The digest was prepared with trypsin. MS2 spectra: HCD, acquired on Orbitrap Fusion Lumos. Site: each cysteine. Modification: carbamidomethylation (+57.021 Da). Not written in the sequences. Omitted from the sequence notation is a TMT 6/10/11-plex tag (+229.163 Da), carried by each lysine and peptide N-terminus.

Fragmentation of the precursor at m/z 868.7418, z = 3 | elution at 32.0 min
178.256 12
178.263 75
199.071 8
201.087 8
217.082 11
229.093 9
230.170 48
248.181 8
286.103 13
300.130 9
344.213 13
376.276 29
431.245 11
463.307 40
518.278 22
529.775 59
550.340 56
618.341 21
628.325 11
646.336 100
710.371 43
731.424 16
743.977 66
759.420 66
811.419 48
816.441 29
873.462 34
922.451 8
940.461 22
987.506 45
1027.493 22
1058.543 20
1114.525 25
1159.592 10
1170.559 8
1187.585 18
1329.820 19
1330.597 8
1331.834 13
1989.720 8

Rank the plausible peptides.
NSSQLGGNAESSESSETCSSK
Confidence: 0.99
Lower-ranked matches: none found

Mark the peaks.
376.276 y1 | 463.307 y2 | 550.340 y3 | 710.371 y4 | 811.419 y5 | 940.461 y6 | 1027.493 y7 | 1114.525 y8 | 1330.597 y10 | 344.213 b1 | 431.245 b2 | 518.278 b3 | 646.336 b4 | 759.420 b5 | 816.441 b6 | 873.462 b7 | 987.506 b8 | 1058.543 b9 | 1187.585 b10 | 922.451 y6-H2O | 628.325 b4-H2O | 1170.559 b10-NH3 | 618.341 a4 | 731.424 a5 | 1159.592 a10 | 199.071 internal ES-H2O | 201.087 internal AE | 217.082 internal ES | 229.093 internal GGN | 300.130 internal GGNA | 230.170 cleaved tag